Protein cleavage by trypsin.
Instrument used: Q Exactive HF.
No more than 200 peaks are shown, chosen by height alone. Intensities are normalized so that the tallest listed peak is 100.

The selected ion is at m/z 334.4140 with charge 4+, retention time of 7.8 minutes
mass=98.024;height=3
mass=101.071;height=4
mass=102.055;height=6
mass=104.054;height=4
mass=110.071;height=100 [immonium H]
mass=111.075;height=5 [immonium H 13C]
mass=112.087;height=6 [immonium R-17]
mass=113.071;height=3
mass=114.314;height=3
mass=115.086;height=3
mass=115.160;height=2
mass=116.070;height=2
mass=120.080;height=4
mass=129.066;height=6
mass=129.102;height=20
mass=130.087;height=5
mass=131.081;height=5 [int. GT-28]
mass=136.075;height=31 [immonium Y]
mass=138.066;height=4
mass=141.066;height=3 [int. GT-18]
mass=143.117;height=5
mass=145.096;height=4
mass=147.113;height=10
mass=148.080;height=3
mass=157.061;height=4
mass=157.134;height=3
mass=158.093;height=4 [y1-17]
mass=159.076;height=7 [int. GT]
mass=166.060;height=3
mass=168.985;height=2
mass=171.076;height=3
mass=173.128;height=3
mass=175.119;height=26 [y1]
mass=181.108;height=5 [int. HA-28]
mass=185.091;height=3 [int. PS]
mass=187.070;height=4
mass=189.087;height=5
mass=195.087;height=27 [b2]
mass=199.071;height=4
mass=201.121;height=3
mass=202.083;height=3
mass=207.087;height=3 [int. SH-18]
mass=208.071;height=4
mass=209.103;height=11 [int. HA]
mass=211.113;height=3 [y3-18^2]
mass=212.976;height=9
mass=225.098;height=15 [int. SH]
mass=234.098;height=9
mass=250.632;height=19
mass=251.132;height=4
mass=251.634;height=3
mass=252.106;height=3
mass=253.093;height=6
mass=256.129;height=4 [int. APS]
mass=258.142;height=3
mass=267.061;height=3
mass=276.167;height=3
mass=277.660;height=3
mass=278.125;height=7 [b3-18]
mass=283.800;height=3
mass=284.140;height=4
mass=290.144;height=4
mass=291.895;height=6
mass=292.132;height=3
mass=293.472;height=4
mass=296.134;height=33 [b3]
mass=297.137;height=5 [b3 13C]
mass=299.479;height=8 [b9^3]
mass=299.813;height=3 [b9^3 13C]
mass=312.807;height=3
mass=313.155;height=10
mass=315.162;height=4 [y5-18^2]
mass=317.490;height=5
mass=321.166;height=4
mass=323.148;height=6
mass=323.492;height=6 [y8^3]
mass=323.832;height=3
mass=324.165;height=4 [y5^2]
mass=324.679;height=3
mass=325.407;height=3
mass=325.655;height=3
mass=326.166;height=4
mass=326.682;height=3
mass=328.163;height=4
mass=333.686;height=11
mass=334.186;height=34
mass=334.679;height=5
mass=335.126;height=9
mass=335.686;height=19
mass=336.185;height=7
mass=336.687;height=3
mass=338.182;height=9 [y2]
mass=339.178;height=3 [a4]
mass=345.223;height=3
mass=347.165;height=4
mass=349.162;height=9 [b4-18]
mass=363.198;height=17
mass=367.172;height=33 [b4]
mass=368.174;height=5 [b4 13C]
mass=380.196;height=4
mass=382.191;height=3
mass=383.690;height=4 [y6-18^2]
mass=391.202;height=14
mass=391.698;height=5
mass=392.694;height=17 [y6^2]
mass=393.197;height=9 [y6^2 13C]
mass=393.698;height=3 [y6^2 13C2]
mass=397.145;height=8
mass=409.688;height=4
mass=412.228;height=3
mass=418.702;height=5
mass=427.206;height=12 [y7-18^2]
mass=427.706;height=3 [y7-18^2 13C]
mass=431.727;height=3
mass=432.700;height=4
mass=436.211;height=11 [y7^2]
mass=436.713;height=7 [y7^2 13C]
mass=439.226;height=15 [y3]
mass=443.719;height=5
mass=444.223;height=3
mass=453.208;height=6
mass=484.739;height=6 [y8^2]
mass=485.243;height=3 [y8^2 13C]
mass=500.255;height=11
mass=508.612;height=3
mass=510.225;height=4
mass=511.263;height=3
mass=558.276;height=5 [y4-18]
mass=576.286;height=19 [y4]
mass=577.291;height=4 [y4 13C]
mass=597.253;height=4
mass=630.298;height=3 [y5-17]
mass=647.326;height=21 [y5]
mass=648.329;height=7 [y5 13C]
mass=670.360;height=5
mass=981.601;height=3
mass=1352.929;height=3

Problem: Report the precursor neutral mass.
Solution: That works out to 1333.627 Da: (m/z − 1.00728) × 4.

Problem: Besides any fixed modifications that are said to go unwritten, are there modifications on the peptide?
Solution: None to report.

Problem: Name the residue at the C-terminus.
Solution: It is arginine (R).

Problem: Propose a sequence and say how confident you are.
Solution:
#1 HGTAPSHAHTYR	almost certain, 99%

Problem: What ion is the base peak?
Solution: The peak at m/z 110.071 is immonium H: the immonium ion of histidine.

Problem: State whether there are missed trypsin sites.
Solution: No, none.

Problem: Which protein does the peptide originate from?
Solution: Nidogen-1 (NID1, A6QNS6), residues 594 to 605.